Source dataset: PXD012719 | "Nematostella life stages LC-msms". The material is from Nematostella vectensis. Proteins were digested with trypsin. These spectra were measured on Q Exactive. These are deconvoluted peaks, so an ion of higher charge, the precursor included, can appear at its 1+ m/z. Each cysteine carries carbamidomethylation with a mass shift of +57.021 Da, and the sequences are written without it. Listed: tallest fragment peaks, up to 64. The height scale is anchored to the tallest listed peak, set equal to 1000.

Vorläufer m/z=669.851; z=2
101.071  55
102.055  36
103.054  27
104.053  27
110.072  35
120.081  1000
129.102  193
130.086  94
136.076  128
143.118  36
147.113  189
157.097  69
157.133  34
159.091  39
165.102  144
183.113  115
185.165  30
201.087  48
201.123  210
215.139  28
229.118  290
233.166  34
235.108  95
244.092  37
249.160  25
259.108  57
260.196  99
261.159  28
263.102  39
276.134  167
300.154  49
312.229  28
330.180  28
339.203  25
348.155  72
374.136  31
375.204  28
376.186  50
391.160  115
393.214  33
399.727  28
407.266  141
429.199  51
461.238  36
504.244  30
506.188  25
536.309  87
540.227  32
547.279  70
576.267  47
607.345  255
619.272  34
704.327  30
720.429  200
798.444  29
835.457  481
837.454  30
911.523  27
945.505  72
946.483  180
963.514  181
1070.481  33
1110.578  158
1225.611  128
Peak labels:
m/z 147.113: y(1)
m/z 260.196: y(2)
m/z 407.266: y(3)
m/z 536.309: y(4)
m/z 607.345: y(5)
m/z 720.429: y(6)
m/z 835.457: y(7)
m/z 963.514: y(8)
m/z 1110.578: y(9)
m/z 1225.611: y(10)
m/z 229.118: b(2)
m/z 376.186: b(3)
m/z 504.244: b(4)
m/z 619.272: b(5)
m/z 129.102: y(1)-H2O
m/z 130.086: y(1)-NH3
m/z 945.505: y(8)-H2O
m/z 946.483: y(8)-NH3
m/z 547.279: y(9)-NH3^2+
m/z 201.123: a(2)
m/z 201.087: internal AE
m/z 233.166: internal FI-CO
m/z 235.108: internal DF-CO
m/z 244.092: internal QD
m/z 261.159: internal FI
m/z 263.102: internal DF
m/z 276.134: internal FQ
m/z 300.154: internal DIA
m/z 348.155: internal AEF
m/z 391.160: internal DFQ
m/z 429.199: internal DIAE
m/z 461.238: internal IAEF
m/z 506.188: internal DFQD
m/z 101.071: imm Q
m/z 102.055: imm E
m/z 120.081: imm F
Best hit: LDFQDIAEFIK [secure]
Share of listed intensity explained: 80%
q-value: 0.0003
Protein match: Agmatine deiminase (NEMVEDRAFT_v1g201408, A7RSD4)
Location: 30-40
Species: Nematostella vectensis
Order not fixed by the main ion series: none